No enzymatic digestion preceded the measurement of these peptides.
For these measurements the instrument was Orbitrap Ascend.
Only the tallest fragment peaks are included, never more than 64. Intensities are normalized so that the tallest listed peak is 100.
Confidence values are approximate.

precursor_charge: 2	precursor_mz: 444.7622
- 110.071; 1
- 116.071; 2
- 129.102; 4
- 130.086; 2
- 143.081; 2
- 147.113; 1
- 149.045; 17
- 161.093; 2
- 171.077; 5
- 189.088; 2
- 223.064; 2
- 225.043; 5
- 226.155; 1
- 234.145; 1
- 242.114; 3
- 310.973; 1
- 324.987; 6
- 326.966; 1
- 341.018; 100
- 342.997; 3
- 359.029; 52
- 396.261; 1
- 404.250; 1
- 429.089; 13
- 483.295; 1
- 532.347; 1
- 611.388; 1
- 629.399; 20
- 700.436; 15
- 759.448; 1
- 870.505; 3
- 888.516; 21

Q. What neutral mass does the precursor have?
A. In daltons, 887.510, from (m/z − 1.00728) × 2.

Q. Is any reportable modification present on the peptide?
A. None.

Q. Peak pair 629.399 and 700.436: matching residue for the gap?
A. Observed difference: 71.037. Matching residue: alanine (A). Residue mass: 71.037.

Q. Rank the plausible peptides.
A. STAPKVASK 99%

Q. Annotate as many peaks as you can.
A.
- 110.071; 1 n/a
- 116.071; 2 n/a
- 129.102; 4 y1-H2O
- 130.086; 2 y1-NH3
- 143.081; 2 n/a
- 147.113; 1 y1
- 149.045; 17 n/a
- 161.093; 2 a2
- 171.077; 5 b2-H2O
- 189.088; 2 b2
- 223.064; 2 n/a
- 225.043; 5 n/a
- 226.155; 1 n/a
- 234.145; 1 y2
- 242.114; 3 b3-H2O
- 310.973; 1 n/a
- 324.987; 6 n/a
- 326.966; 1 n/a
- 341.018; 100 n/a
- 342.997; 3 n/a
- 359.029; 52 n/a
- 396.261; 1 n/a
- 404.250; 1 y4
- 429.089; 13 n/a
- 483.295; 1 n/a
- 532.347; 1 y5
- 611.388; 1 y6-H2O
- 629.399; 20 y6
- 700.436; 15 y7
- 759.448; 1 n/a
- 870.505; 3 n/a
- 888.516; 21 p

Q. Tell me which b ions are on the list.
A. b2.

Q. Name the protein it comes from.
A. Tetratricopeptide repeat protein 23 (TTC23, Q5W5X9), residues 408 to 416.